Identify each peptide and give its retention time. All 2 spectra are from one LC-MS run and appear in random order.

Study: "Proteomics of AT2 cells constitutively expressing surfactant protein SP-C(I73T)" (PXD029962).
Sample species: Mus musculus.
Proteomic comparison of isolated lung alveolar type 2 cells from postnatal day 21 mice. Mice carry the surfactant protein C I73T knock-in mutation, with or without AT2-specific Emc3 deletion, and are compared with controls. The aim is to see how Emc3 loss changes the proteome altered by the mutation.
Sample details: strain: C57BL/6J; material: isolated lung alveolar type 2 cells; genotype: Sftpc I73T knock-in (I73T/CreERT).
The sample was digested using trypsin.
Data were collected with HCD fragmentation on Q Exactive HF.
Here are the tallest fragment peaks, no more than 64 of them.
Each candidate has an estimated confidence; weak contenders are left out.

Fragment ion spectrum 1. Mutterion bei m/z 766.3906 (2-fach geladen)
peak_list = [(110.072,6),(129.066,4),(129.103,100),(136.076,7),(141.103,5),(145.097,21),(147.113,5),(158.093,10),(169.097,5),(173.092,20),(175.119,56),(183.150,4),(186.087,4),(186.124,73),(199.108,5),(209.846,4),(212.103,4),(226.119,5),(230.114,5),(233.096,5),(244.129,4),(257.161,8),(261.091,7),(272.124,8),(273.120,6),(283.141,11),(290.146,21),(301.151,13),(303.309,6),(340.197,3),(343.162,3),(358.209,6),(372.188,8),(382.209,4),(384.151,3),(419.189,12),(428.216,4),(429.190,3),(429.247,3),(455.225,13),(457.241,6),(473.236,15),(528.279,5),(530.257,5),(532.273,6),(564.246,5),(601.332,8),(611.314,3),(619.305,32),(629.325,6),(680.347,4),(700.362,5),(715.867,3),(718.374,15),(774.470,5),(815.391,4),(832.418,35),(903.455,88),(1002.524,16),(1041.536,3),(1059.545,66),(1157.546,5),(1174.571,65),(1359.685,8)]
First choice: TAGKDGVANVSIEDR (confidence 0.99)
Explained peaks: 129.066 internal AG | 145.097 a2 | 158.093 y1-NH3 | 173.092 b2 | 175.119 y1 | 186.087 internal AN | 186.124 internal GK | 212.103 b3-H2O | 230.114 b3 | 244.129 internal KD | 257.161 internal AGK | 272.124 internal DGV | 273.120 y2-NH3 | 290.146 y2 | 301.151 internal GKD | 340.197 b4-H2O | 343.162 internal DGVA | 358.209 b4 | 372.188 internal AGKD | 419.189 y3 | 455.225 b5-H2O | 457.241 b10^2 | 473.236 b5 | 530.257 b6 | 532.273 y4 | 601.332 a7 | 611.314 b7-H2O | 619.305 y5 | 629.325 b7 | 680.347 y13^2 | 700.362 b8 | 715.867 y14^2 | 718.374 y6 | 815.391 y7-NH3 | 832.418 y7 | 903.455 y8 | 1002.524 y9 | 1041.536 y10-H2O | 1059.545 y10 | 1157.546 y11-NH3 | 1174.571 y11 | 1359.685 y13
Elution time: 63.2 minutes

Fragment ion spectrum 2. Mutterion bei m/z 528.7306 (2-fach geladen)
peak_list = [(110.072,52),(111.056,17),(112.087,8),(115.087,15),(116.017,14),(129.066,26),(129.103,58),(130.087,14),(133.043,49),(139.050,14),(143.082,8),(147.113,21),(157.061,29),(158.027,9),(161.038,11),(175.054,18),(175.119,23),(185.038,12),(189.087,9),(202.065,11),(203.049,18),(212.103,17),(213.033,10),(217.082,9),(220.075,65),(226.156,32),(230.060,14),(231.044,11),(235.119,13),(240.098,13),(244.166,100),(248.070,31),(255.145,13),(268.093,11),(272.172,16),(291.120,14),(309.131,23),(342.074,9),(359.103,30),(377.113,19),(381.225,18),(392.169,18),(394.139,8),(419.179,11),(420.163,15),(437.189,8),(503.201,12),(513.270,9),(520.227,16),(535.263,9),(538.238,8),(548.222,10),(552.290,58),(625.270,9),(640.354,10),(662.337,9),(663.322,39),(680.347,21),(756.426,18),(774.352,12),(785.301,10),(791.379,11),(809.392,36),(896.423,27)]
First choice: C[Carbamidomethyl]SEQGNHPK (confidence 0.99)
Explained peaks: 110.072 immonium H | 129.103 y1-H2O | 130.087 y1-NH3 | 133.043 a1 | 147.113 y1 | 189.087 internal SE-CO | 217.082 internal SE | 220.075 a2 | 226.156 y2-H2O | 230.060 b2-H2O | 235.119 internal HP | 244.166 y2 | 248.070 b2 | 309.131 internal GNH | 359.103 b3-H2O | 377.113 b3 | 381.225 y3 | 437.189 internal QGNH | 535.263 y5-NH3 | 552.290 y5 | 663.322 y6-NH3 | 680.347 y6 | 791.379 y7-H2O | 809.392 y7 | 896.423 y8
Elution time: 6.0 minutes